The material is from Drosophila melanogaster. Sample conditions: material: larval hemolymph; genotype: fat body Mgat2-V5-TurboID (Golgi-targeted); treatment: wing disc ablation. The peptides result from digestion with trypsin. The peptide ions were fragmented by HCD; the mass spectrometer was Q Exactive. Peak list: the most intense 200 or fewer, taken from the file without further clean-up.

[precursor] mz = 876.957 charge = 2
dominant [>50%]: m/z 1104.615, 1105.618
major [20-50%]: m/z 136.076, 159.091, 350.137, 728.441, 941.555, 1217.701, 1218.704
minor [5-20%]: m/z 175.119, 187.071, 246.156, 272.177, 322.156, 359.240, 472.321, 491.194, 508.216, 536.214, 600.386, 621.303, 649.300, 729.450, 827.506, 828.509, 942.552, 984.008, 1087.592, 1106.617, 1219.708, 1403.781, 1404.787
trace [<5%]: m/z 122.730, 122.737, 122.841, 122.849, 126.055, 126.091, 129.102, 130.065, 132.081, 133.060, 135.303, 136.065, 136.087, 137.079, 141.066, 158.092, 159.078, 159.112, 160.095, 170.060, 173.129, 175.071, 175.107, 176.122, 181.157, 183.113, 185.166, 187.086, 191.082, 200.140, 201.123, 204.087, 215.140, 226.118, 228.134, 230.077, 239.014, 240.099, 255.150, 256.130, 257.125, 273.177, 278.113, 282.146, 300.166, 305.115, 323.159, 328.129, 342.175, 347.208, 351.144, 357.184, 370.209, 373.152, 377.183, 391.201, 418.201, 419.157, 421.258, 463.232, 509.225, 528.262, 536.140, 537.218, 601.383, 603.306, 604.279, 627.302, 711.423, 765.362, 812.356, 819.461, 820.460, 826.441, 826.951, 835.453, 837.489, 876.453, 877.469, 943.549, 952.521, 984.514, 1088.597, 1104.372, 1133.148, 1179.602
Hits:
1) GEYWIYNVQQILAR | 99%
Modified residues: none; Formula: C82H121N21O22; Theoretical neutral mass: 1751.8995 Da; Matched intensity: 79%; Bonds covered: 12 of 13; Protein match: Larval serum protein 1 gamma chain (Lsp1gamma, P11997)
Interpreted peaks: 136.076 imm(Y); 137.079 imm(Y) M+1; 158.092 y(1)-NH3; 159.078 a(2); 159.091 imm(W); 160.095 imm(W) M+1; 175.119 y(1); 176.122 y(1) M+1; 187.071 b(2); 200.140 internal-VQ-CO; 228.134 internal-VQ; 246.156 y(2); 257.125 internal-QQ; 278.113 internal-YN; 342.175 internal-NVQ; 350.137 b(3); 351.144 b(3) M+1; 359.240 y(3); 370.209 internal-QQI; 377.183 internal-YNV; 391.201 internal-IYN; 463.232 internal-YWI; 472.321 y(4); 508.216 a(4); 536.214 b(4); 537.218 b(4) M+1; 600.386 y(5); 601.383 y(5) M+1; 621.303 a(5); 649.300 b(5); 711.423 y(6)-NH3; 728.441 y(6); 729.450 y(6) M+1; 812.356 b(6); 827.506 y(7); 828.509 y(7) M+1; 941.555 y(8); 942.552 y(8) M+1; 943.549 y(8) M+2; 1087.592 y(9)-NH3; 1088.597 y(9)-NH3 M+1; 1104.615 y(9); 1105.618 y(9) M+1; 1106.617 y(9) M+2; 1217.701 y(10); 1218.704 y(10) M+1; 1219.708 y(10) M+2; 1403.781 y(11); 1404.787 y(11) M+1